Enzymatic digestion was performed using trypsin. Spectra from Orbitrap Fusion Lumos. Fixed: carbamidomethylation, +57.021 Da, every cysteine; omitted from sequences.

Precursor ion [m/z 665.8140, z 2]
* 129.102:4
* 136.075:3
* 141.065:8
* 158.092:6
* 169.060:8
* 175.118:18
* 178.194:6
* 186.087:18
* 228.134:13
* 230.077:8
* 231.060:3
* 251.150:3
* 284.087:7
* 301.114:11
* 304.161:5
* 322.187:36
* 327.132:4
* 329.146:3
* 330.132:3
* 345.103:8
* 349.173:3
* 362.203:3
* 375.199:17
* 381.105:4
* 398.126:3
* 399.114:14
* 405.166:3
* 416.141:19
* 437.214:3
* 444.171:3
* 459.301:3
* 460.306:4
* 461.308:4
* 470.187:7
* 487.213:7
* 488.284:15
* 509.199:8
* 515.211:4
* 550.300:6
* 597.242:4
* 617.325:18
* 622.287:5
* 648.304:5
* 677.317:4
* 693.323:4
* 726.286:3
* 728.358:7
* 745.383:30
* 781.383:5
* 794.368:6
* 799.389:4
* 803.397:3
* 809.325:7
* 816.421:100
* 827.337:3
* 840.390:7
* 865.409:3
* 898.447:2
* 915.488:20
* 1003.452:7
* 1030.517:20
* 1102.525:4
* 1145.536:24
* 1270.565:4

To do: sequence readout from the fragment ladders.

Precursor: m/z 665.8140; charge: 2+; neutral mass: 1329.613 Da.

With water plus a proton (19.018) as the starting point, the y ladder from the C-terminus reads:
y1 175.118: +156.100 = R
y2 304.161: +129.043 = E
y3 375.199: +71.038 = A
y4 488.284: +113.085 = L/I
y5 617.325: +129.041 = E
y6 745.383: +128.058 = Q
y7 816.421: +71.038 = A
y8 915.488: +99.067 = V
y9 1030.517: +115.029 = D
y10 1145.536: +115.019 = D
Gap from the last y ion to MH+: 185.08 = tentatively A + N, or G + Q, order unknown

The b ladder begins at 1.007 (a proton) and is read from the N-terminus:
b2 186.087: +185.080 = tentatively A + N, or G + Q, order unknown
b3 301.114: +115.027 = D
b4 416.141: +115.027 = D
b5 515.211: +99.070 = V

So far the sequence reads [185.080]DDVAQELAER, with masses in place of the unread parts. Leu and Ile weigh the same, so both are written L.

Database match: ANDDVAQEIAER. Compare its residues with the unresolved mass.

The gap of 185.080 is AN, calculated 185.080.
The whole peptide comes to 1329.616 Da, against 1329.613 measured.

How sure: 0.99
Ion assignments: 816.421 [y7], 745.383 [y6], 1145.536 [y10], 1030.517 [y9], 915.488 [y8], 416.141 [b4], 175.118 [y1], 186.087 [b2], 617.325 [y5], 375.199 [y3], 488.284 [y4], 399.114 [b4-NH3], 301.114 [b3], 169.060 [b2-NH3], 345.103 [internal NDD], 230.077 [internal ND], 728.358 [y6-NH3], 487.213 [a5], 284.087 [b3-NH3], 158.092 [a2], 304.161 [y2], 515.211 [b5], 799.389 [y7-NH3], 330.132 [internal DDV], 329.146 [internal AQE], 398.126 [b4-H2O], 444.171 [internal NDDV], 231.060 [internal DD]